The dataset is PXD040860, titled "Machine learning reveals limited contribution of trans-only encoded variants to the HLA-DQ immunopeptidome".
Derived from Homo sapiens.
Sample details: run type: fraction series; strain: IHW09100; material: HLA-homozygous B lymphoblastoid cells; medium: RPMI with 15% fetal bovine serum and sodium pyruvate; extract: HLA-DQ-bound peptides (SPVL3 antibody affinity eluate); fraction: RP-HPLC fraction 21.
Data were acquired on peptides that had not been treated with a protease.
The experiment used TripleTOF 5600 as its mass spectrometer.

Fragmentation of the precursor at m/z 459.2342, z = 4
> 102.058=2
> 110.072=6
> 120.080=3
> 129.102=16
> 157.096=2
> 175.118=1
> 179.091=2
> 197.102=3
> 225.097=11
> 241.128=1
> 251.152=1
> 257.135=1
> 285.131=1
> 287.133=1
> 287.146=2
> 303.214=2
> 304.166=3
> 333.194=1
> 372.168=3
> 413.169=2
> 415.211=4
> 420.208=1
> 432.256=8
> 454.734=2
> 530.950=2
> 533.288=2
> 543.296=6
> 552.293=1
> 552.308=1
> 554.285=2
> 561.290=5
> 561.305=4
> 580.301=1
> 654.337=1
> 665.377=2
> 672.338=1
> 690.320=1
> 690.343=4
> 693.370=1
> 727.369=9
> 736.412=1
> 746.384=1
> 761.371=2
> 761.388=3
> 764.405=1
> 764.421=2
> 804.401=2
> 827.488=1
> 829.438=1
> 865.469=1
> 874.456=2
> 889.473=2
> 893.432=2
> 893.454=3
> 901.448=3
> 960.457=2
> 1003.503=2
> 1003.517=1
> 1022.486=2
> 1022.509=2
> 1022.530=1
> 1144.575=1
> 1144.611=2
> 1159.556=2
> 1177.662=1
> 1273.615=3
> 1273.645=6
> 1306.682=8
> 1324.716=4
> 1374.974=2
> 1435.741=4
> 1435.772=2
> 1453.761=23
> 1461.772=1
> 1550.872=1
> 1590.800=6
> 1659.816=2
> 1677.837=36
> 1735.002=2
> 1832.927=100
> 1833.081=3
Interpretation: GVSHFFRELAEEKRE 99%
Modifications: none
Chemical formula: C81H124N24O25
Calculated monoisotopic mass: 1832.9169 Da
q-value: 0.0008
Organism: Homo sapiens
Precursor neutral mass: 1832.908 Da
Explained peaks:
y2 304.166
y3 432.256
y4 561.305
y5 690.343
y6 761.371
y7 874.456
y8 1003.503
y9 2+ 580.301
y10 1306.682
y11 1453.761
y11 2+ 727.369
y12 1590.800
y12 3+ 530.950
y13 1677.837
y13 4+ 420.208
b2 157.096
b8 960.457
b10 1144.575
b11 1273.645
y2-NH3 287.133
y4-H2O 543.296
y5-H2O 672.338
y11-H2O 1435.741
y13-H2O 1659.816
a2 129.102
parent-H2O 4+ 454.734
internal SH-CO 197.102
internal SH 225.097
internal HF-CO 257.135
internal HF 285.131
internal SHF 372.168
immonium E 102.058
immonium H 110.072
immonium F 120.080